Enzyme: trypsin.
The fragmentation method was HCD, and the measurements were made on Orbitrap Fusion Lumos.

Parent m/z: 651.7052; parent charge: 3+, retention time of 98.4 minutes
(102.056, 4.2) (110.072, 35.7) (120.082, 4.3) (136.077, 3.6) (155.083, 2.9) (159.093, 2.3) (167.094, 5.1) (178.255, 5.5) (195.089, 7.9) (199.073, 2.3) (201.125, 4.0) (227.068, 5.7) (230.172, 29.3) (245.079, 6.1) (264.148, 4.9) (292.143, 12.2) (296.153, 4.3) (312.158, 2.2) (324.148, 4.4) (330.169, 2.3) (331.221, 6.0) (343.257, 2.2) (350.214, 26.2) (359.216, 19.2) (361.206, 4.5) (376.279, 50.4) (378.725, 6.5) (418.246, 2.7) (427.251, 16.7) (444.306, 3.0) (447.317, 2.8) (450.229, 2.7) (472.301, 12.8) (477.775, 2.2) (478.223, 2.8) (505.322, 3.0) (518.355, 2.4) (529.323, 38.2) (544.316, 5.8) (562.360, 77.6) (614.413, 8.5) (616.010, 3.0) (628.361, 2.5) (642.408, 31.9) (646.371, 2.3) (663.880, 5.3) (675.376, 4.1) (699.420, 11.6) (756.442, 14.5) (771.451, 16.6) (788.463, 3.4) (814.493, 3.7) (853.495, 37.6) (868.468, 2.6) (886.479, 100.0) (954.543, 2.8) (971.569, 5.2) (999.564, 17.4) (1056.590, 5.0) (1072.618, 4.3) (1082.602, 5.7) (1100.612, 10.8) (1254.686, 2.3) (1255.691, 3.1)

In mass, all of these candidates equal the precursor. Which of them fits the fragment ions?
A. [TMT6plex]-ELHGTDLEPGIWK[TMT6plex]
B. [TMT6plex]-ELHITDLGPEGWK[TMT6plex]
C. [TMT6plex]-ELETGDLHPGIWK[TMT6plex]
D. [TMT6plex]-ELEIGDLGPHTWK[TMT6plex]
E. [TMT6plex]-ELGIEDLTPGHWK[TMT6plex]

Final answer: E, [TMT6plex]-ELGIEDLTPGHWK[TMT6plex]. Matches among the b and y ions: 4 for A, 4 for B, 4 for C, 10 for D and 19 for E.

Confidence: 99%
Peak assignments:
  102.056 immonium E
  110.072 immonium H
  155.083 internal PG
  159.093 immonium W
  167.094 internal GH-CO
  195.089 internal GH
  227.068 internal ED-H2O
  230.172 tag ion
  245.079 internal ED
  292.143 internal PGH
  296.153 internal HW-CO
  312.158 internal DLT-H2O
  324.148 internal HW
  330.169 internal DLT
  331.221 a1
  350.214 y3++
  359.216 b1
  376.279 y1
  378.725 y4++
  427.251 y5++
  444.306 a2
  472.301 b2
  477.775 y6++
  478.223 internal PGHW
  529.323 b3
  562.360 y2
  614.413 a4
  642.408 b4
  699.420 y3
  756.442 y4
  771.451 b5
  853.495 y5
  868.468 b6-H2O
  886.479 b6
  954.543 y6
  971.569 a7
  999.564 b7
  1072.618 a8
  1082.602 b8-H2O
  1100.612 b8
  1254.686 b10
  1255.691 b10 isotope